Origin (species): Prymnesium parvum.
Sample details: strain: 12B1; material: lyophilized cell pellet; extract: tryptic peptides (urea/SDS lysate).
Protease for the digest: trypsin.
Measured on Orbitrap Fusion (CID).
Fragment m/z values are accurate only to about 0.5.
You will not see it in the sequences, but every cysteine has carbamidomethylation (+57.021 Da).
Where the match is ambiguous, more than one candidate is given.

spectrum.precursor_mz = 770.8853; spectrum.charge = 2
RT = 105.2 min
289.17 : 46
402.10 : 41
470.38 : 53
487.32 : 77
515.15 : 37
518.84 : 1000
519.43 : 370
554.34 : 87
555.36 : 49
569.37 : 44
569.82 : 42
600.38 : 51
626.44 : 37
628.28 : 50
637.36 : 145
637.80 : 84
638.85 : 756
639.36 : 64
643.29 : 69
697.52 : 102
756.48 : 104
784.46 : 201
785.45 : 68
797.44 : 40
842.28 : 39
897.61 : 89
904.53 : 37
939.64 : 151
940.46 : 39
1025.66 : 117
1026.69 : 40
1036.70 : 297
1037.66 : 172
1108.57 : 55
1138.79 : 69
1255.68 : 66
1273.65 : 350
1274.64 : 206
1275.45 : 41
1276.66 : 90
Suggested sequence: TYPAGFMDVIGIEK
Probability: 0.60
Observed mass: 1539.756 Da
Assignments:
m/z 904.53: y8
m/z 1108.57: y10
m/z 1276.66: y12
m/z 638.85: y12 2+
m/z 637.36: b6
m/z 756.48: y7-NH3